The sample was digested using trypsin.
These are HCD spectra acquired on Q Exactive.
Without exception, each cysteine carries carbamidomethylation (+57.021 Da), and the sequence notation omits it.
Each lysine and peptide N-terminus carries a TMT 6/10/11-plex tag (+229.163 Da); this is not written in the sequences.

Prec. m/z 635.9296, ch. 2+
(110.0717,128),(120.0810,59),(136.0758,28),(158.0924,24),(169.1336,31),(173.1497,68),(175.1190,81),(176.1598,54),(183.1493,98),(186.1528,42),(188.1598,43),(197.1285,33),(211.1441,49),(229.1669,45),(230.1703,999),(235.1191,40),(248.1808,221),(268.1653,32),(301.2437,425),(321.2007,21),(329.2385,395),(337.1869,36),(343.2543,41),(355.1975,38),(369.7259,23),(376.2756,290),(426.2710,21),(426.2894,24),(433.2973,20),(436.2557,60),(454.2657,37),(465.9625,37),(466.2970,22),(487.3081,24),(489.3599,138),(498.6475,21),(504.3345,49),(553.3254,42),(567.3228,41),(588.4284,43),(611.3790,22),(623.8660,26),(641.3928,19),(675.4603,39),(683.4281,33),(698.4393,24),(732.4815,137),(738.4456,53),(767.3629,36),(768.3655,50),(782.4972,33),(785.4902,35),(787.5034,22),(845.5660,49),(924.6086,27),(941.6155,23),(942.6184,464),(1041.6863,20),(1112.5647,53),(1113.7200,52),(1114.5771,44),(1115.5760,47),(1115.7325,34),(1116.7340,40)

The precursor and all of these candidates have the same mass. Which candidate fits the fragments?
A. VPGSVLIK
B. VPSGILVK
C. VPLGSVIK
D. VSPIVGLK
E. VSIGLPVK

Answer: C
Matched b and y ions stand at 7 for A, 7 for B, 11 for C, 5 for D and 3 for E.

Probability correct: 0.99
Ions assigned:
* 230.17 = intact tag
* 942.62 = y7
* 301.24 = a1
* 329.24 = b1
* 376.28 = y1
* 489.36 = y2
* 732.48 = y5
* 845.57 = y6
* 588.43 = y3
* 675.46 = y4
* 355.20 = int. PLGS
* 454.27 = int. PLGSV
* 782.50 = b6
* 683.43 = b5
* 268.17 = int. PLG
* 924.61 = y7-18
* 426.29 = b2